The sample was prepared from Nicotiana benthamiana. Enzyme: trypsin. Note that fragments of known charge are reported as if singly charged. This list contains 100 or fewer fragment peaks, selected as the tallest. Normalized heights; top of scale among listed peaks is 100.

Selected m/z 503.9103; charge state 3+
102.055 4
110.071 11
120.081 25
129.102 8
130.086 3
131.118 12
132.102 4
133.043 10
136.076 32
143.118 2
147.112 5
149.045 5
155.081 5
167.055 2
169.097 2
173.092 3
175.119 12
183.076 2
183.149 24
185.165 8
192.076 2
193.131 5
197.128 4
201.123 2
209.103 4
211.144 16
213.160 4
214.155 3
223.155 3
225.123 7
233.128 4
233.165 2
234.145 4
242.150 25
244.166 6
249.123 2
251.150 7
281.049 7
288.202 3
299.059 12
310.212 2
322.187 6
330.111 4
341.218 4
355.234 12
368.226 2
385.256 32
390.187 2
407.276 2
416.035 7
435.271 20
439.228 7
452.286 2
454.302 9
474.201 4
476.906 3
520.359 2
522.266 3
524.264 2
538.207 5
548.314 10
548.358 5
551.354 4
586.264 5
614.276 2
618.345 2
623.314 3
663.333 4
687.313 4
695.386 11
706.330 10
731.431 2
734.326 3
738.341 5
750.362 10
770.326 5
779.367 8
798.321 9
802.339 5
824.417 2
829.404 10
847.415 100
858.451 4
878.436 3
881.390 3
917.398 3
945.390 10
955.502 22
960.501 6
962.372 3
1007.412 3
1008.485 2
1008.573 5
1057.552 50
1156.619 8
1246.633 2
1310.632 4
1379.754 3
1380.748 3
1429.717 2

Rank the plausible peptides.
HLAILC[+57.0215]DTM[+15.9949]TYR
Conf.: 0.99

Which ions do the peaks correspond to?
y1 at 175.119, y3 at 439.228, y4 at 586.264, y5 at 687.313, y6 at 802.339, y7 at 962.372, b2 at 251.150, b3 at 322.187, b4 at 435.271, b5 at 548.358, y4-CH4SO at 522.266, y5-CH4SO at 623.314, y6-CH4SO at 738.341, a2 at 223.155, a4 at 407.276, a5 at 520.359, imm H at 110.071, imm C(cam) at 133.043, imm Y at 136.076

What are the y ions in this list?
y1, y3, y4, y5, y6 and y7.

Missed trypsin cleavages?
No missed cleavages.

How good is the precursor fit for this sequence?
Calculation gives m/z 503.9111, hence an error of -1.7 ppm.

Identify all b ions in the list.
b2, b3, b4 and b5.